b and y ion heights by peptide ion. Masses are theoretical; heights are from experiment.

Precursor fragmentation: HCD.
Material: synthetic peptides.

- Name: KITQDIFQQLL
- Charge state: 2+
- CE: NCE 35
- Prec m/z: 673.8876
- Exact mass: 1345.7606
[132.1019, 180] = y1
[242.1863, 80] = b2
[245.1860, 350] = y2
[293.6634, 20] = b5(2+)
[343.2340, 80] = b3
[350.2054, 50] = b6(2+)
[373.2445, 50] = y3
[423.7396, 90] = b7(2+)
[471.2926, 70] = b4
[487.7689, 80] = b8(2+)
[551.7982, 150] = b9(2+)
[586.3195, 320] = b5
[608.3402, 30] = b10(2+)
[699.4036, 999] = b6
[846.4720, 579] = b7
[974.5306, 390] = b8
[1102.5891, 340] = b9
[1215.6732, 10] = b10
$$$$

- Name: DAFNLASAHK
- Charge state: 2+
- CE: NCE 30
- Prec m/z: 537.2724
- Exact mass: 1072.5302
[147.1128, 114] = y1
[187.0713, 457] = b2
[284.1717, 257] = y2
[334.1397, 257] = b3
[355.2088, 86] = y3
[370.7061, 143] = y7(2+)
[442.2408, 400] = y4
[444.2403, 542] = y8(2+)
[448.1827, 228] = b4
[479.7589, 114] = y9(2+)
[513.2780, 999] = y5
[561.2667, 143] = b5
[626.3621, 599] = y6
[740.4050, 913] = y7
[887.4734, 371] = y8
$$$$

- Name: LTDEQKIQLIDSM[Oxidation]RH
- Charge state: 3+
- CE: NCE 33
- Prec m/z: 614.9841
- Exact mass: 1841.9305
[156.0768, 340] = y1
[215.1390, 579] = b2
[230.1103, 10] = y3(2+)
[273.6263, 160] = y4(2+)
[330.1660, 100] = b3
[331.1398, 80] = y5(2+)
[387.6818, 140] = y6(2+)
[414.7267, 10] = b7(2+)
[444.2238, 60] = y7(2+)
[459.2133, 140] = y3
[478.7560, 110] = b8(2+)
[508.2531, 40] = y8(2+)
[535.2980, 30] = b9(2+)
[546.2453, 490] = y4
[564.7952, 60] = y9(2+)
[587.2672, 130] = b5
[628.8427, 260] = y10(2+)
[661.2722, 999] = y5
[692.8719, 130] = y11(2+)
[715.3621, 240] = b6
[757.3932, 230] = y12(2+)
[774.3563, 559] = y6
[814.9067, 689] = y13(2+)
[828.4462, 150] = b7
[844.4378, 50] = b14(2+)
[865.4305, 559] = y14(2+)
[887.4404, 340] = y7
[956.5048, 200] = b8
[1015.4990, 310] = y8
[1069.5887, 110] = b9
[1128.5830, 220] = y9
[1256.6780, 40] = y10
$$$$

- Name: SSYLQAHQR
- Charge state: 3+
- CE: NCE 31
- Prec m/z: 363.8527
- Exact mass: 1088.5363
[175.0713, 220] = b2
[175.1190, 210] = y1
[220.6219, 100] = y3(2+)
[256.1404, 70] = y4(2+)
[303.1775, 250] = y2
[320.1697, 100] = y5(2+)
[376.7117, 360] = y6(2+)
[440.2365, 400] = y3
[458.2434, 120] = y7(2+)
[501.7594, 40] = y8(2+)
[511.2736, 969] = y4
[639.3322, 999] = y5
[752.4162, 340] = y6
$$$$